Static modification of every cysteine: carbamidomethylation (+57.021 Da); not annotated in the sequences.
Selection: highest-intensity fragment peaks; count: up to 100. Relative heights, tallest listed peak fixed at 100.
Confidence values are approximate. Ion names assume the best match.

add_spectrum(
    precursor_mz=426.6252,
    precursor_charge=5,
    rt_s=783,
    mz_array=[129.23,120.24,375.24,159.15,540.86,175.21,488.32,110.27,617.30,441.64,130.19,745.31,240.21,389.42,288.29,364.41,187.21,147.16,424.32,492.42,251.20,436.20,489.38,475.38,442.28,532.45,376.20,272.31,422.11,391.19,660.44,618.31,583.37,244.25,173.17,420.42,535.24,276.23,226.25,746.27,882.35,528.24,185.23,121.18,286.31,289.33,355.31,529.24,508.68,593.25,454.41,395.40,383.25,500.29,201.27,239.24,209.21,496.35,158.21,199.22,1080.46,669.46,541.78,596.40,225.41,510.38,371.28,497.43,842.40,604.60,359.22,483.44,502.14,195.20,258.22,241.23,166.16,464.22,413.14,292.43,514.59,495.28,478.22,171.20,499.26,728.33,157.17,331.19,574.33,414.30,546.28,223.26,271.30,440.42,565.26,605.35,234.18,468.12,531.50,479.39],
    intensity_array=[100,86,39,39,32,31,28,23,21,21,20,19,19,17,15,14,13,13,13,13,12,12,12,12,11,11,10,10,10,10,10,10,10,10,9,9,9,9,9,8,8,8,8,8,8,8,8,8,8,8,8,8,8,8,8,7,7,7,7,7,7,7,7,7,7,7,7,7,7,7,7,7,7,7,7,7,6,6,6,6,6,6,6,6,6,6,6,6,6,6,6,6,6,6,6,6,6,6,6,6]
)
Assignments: 175.21 = y1; 288.29 = y2; 375.24 = y3; 488.32 = y4; 617.30 = y5; 745.31 = y6; 882.35 = y7; 492.42 = y8^2; 1080.46 = y9; 540.86 = y9^2; 669.46 = y11^2; 276.23 = b2; 391.19 = b3; 478.22 = b4; 258.22 = b2-H2O; 110.27 = immonium H; 120.24 = immonium F; 376.20 = y3+i; 489.38 = y4+i; 618.31 = y5+i; 746.27 = y6+i
Shortlist:
  FKDSQSVEKPTHQELSLR, very high, 99%
Formula: C92H149N27O31
Theoretical neutral mass: 2128.0913 Da
Error: -0.8 ppm
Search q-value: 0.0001
Protein match: Eukaryotic translation initiation factor 4G1, isoform B (eIF4G1, A8DZ29)
Residues: 745-762
Species: Drosophila melanogaster
Order taken from the database: F1-K2, Q5-V7, E8-K9

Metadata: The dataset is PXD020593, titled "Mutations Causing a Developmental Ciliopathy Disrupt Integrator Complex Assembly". The study's record names Drosophila melanogaster and Homo sapiens. The sample: strain: S2. enzyme=trypsin. Instrument: Orbitrap Fusion. Low-resolution MS/MS; allow 0.5 m/z on fragment masses.